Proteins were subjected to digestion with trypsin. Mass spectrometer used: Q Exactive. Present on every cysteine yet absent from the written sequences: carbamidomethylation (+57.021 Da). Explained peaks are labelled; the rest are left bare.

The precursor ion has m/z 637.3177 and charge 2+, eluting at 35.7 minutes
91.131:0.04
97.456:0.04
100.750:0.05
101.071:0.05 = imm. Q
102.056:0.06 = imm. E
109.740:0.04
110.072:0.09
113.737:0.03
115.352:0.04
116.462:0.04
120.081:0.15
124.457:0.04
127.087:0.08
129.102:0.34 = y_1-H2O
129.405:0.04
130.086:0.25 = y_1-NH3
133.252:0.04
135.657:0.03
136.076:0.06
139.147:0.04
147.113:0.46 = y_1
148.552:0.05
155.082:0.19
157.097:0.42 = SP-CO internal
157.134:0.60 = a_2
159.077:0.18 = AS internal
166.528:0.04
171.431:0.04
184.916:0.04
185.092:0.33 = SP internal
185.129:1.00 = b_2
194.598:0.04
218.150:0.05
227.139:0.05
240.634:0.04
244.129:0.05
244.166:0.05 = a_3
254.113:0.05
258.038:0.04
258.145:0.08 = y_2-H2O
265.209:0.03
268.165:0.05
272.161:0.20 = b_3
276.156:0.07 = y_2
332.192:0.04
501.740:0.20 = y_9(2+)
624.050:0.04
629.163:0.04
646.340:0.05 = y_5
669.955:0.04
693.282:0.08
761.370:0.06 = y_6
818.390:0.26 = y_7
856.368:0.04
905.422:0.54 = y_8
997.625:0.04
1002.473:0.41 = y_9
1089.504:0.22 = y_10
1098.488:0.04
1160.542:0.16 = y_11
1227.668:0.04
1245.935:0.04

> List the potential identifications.
IASPSGDQELEK, confident

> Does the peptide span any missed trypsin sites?
Count: 0.

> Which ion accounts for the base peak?
m/z 185.129 is b_2: the first 2 residues (IA), charge 1+.